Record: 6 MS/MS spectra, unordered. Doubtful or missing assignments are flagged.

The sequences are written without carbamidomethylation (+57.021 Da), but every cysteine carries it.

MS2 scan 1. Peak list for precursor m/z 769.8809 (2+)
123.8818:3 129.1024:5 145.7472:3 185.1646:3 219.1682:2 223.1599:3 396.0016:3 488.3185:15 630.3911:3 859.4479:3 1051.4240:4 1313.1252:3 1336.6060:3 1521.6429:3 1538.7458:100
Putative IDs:
1) [Acetyl]-SSGSYRGAGADLLSR [low, 60%]
Precursor neutral mass: 1537.747 Da
Annotation: [(1538.75, "prec"), (488.32, "y4"), (1051.42, "b11"), (859.45, "y9")]

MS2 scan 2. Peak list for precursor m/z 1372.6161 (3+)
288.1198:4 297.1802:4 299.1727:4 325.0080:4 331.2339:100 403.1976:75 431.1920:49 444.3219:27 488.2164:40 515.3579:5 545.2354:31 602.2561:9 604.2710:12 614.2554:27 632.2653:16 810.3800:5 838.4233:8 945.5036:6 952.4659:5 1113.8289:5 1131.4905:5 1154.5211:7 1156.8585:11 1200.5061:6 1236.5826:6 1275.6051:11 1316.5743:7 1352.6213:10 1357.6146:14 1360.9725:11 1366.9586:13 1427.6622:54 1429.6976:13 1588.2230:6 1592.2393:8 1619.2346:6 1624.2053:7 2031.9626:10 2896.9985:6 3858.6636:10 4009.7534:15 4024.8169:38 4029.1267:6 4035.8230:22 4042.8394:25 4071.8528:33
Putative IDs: no confident match
Precursor neutral mass: 4114.826 Da

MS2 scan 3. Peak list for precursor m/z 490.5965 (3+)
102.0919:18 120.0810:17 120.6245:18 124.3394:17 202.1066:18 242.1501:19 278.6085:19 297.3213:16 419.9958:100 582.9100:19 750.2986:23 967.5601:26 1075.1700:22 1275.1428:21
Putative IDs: no peptide assigned
Precursor neutral mass: 1468.768 Da

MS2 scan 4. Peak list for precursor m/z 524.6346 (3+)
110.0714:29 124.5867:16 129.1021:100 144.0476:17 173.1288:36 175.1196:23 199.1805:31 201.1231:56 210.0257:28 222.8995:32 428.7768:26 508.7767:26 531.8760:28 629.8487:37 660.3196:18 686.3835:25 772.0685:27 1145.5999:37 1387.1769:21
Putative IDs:
1) VTIIENITTGAQRR [high, 90%]
Modified residues: none
Organism: Nitrososphaera viennensis
Precursor neutral mass: 1570.882 Da
Annotation: [(201.12, "b2"), (1145.60, "y10"), (629.85, "y11²⁺"), (173.13, "a2"), (508.78, "y9²⁺"), (686.38, "y12²⁺"), (175.12, "y1")]

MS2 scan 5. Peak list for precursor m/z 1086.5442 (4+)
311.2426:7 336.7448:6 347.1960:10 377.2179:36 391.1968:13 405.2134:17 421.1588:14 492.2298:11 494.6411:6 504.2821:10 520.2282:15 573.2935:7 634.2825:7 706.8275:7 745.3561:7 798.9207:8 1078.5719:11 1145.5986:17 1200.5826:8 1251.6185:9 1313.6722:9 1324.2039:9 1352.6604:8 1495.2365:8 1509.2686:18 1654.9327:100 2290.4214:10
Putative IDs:
1) ISGFVNEYGITFNQFLIDDEKPTLIHTGPIGMYEGVAEK [low, 60%]
Precursor neutral mass: 4342.148 Da
Annotation: [(377.22, "a4"), (405.21, "b4"), (492.23, "y9²⁺"), (504.28, "b5"), (347.20, "y3"), (1313.67, "y24²⁺"), (1200.58, "y22²⁺")]

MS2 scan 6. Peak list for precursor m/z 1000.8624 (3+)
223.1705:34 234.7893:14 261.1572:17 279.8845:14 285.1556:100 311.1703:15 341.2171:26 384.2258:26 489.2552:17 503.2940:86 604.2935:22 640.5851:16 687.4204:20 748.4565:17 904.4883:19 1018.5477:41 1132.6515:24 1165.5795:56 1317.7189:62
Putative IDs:
1) LVQLSDIHVGSLFVQQAFDTVVDEVNK [low, 60%]
Precursor neutral mass: 2999.565 Da
Annotation: [(503.29, "b9²⁺"), (1165.58, "y10"), (341.22, "b3"), (604.29, "y5"), (261.16, "y2")]

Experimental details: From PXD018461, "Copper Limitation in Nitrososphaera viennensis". This one is from Nitrososphaera viennensis EN76. Cleaved with trypsin. Acquisition instrument: Q Exactive Plus. The peak lists were processed by MaxQuant, which moves fragments of known charge to their 1+ m/z.